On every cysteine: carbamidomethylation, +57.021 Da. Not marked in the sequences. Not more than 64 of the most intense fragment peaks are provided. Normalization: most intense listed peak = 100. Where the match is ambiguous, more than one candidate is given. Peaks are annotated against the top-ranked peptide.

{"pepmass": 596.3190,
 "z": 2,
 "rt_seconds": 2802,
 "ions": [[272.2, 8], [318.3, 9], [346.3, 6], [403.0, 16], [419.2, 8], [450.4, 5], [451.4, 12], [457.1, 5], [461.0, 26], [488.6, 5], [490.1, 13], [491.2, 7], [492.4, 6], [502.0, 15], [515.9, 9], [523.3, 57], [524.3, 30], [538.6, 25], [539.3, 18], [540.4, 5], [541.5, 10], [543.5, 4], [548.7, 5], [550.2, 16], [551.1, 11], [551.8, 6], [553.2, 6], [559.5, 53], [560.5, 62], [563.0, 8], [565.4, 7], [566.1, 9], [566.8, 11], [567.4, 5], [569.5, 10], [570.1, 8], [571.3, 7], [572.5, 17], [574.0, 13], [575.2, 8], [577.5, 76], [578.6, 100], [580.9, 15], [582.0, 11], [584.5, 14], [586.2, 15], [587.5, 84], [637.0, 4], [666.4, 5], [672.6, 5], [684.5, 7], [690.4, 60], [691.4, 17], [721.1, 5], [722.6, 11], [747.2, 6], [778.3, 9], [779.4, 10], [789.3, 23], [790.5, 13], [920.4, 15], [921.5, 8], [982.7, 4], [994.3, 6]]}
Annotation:
precursor-H2O++ 587.5
y5 577.5
y6 690.4
y8++ 461.0
y10++ 538.6
y7 789.3
y6 isotope 691.4
b4 403.0
y8 920.4
y7 isotope 790.5
y4 490.1
y2 318.3
b3 272.2
y8 isotope 921.5
y3 419.2
First choice: DGVMVLSATHR[+6.0201]
Certainty: firm
PTMs: a heavy SILAC label on R11 | Calculated monoisotopic mass: 1190.6173 Da | Intensity explained: 37% | Cleavages seen: 8 of 10 | Source protein: 5'-AMP-activated protein kinase subunit beta-1 (Prkab1, Q9R078) | Residues: 246-256 | Organism: Mus musculus

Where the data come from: The sample is from Mus musculus. Experimental condition: strain: TtT/GF; material: cultured cells; silac mix: vehicle (light) and SB431542 TGFβ receptor I inhibitor (heavy); fraction: fraction 16. The digestion used trypsin. Spectrometer: LTQ Orbitrap. Fragment m/z values are accurate only to about 0.5.